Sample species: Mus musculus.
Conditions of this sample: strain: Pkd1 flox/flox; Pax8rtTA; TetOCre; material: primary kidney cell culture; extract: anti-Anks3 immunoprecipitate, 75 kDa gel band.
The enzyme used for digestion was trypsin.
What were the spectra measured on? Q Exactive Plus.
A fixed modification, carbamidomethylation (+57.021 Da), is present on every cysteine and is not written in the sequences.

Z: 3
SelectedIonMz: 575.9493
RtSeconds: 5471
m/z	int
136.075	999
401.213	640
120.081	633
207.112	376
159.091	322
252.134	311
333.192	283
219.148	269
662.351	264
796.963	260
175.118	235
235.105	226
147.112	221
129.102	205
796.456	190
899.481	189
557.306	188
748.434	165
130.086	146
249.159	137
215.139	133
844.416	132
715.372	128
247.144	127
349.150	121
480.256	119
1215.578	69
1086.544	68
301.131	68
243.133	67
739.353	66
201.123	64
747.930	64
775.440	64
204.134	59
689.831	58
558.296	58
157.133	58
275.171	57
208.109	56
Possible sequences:
1) YALYEELEAKDPER (confidence 99%)
Formula: C77H116N18O27
Theoretical neutral mass: 1724.8257 Da
Mass error: +0.2 ppm
Bonds covered: 8 of 13
From protein: Crooked neck-like protein 1 (Crnkl1, P63154)
Protein positions: 379-392
Precursor neutral mass: 1724.826 Da
Order taken from the database: Y1-A2, E6-L7, A9-D11, P12-E13
Ion assignments: imm. Y at 136.08; y1 at 175.12; a2 at 207.11; b2 at 235.11; y3 at 401.21; y11^2+ at 689.83; y6 at 715.37; y7 at 844.42; y9 at 1086.54; y10 at 1215.58